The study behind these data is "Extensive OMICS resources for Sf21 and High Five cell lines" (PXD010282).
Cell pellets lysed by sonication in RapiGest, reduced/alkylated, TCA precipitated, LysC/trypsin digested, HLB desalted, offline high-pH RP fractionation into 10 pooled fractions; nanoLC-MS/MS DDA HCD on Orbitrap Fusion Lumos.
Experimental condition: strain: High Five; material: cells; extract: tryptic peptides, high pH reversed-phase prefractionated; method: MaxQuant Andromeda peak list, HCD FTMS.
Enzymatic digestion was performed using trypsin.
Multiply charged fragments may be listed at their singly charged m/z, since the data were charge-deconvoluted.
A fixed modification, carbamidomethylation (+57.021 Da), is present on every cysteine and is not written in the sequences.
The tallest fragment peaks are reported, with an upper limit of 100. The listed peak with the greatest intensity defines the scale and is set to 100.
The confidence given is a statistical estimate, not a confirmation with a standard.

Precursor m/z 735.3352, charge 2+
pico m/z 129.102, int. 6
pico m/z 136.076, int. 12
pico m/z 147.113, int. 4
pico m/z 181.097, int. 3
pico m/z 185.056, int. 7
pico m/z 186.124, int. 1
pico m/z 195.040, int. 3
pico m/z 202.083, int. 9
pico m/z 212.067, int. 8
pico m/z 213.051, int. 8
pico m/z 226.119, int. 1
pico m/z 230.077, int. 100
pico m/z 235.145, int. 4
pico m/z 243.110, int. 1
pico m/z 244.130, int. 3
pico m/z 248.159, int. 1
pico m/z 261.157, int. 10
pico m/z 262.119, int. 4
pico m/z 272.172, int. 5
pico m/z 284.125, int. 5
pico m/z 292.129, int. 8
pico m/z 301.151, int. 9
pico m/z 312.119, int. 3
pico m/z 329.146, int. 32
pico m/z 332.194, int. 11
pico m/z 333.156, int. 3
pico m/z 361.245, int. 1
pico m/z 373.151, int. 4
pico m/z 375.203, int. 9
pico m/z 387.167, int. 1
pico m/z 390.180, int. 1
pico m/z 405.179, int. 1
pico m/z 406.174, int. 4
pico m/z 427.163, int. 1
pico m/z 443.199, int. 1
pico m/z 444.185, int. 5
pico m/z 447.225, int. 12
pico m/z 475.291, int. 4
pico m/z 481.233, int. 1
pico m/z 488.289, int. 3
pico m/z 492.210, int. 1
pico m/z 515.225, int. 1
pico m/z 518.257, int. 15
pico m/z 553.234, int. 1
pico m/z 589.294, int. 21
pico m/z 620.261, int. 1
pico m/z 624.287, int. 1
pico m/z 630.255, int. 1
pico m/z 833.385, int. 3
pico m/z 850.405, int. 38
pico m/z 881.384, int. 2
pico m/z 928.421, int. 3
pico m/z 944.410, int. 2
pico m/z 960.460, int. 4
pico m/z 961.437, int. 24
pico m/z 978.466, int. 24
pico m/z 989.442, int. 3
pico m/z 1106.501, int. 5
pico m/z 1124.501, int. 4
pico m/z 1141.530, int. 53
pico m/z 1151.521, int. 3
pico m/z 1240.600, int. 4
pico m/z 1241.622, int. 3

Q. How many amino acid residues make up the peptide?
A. It has 13 residues.

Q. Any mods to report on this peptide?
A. No, there is none to report.

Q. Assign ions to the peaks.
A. y1 +K at 147.11 | y2 +N at 261.16 | y3 +A at 332.19 | y4 +D at 447.23 | y5 +A at 518.26 | y6 +A at 589.29 | y8 +NF at 850.41 | y9 +Q at 978.47 | y10 +Y at 1141.53 | y11 +V at 1240.60 | b2 +DN at 230.08 | b3 +V at 329.15 | b4 +Y at 492.21 | b7 +QNF at 881.38 | y1-H2O at 129.10 | y2-NH3 at 244.13 | y8-NH3 at 833.39 | y9-H2O at 960.46 | y9-NH3 at 961.44 | y10-NH3 at 1124.50 | b2-H2O at 212.07 | b2-NH3 at 213.05 | b3-NH3 at 312.12 | a2 at 202.08 | a3 at 301.15 | internal QN at 243.11 | internal NF at 262.12 | internal YQ at 292.13 | internal NFA at 333.16 | internal QNF at 390.18 | internal FAAD at 405.18 | internal YQN at 406.17 | imm Y at 136.08

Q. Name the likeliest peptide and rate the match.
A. DNVYQNFAADANK (99%)

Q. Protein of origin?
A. Uncharacterized protein LOC113492256 (LOC113492256, A0A7E5VB19, Trichoplusia ni), residues 253 to 265.